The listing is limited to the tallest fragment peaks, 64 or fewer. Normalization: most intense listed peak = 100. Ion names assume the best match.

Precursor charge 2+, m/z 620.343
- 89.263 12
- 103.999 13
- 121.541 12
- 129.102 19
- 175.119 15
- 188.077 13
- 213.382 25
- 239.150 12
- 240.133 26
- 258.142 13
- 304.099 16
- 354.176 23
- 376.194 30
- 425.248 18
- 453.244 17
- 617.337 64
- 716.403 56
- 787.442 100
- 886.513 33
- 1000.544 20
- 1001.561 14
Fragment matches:
mz,ion
175.119,y1
240.133,b2
354.176,b3
376.194,y3
425.248,a4
453.244,b4
617.337,y5
716.403,y6
787.442,y7
886.513,y8
1000.544,y9
Call: (-17.03)-QKNVAVLQSNR (99%)
Mods: cyclisation to pyroglutamate on the N-terminus | Molecular formula: C52H90N18O17 | Monoisotopic mass: 1238.6731 Da | Share of listed intensity explained: 73% | From protein: chorismate mutase (SAMN05192540_0382, A0A1H4JHV5) | Residues: 307-317

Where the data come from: In terms of species, the sample is from Maribacter sp. MAR_2009_72. Sample details: strain: MAR_2009_72 (DSM 29384); material: cells; medium: HaHa_100V with 0.3 g/L casamino acids; treatment: galactose; dose: 2 g/L; time: harvest at OD600 0.25. Cleavage enzyme: trypsin. The peptide ions were fragmented by HCD; the mass spectrometer was Q Exactive HF.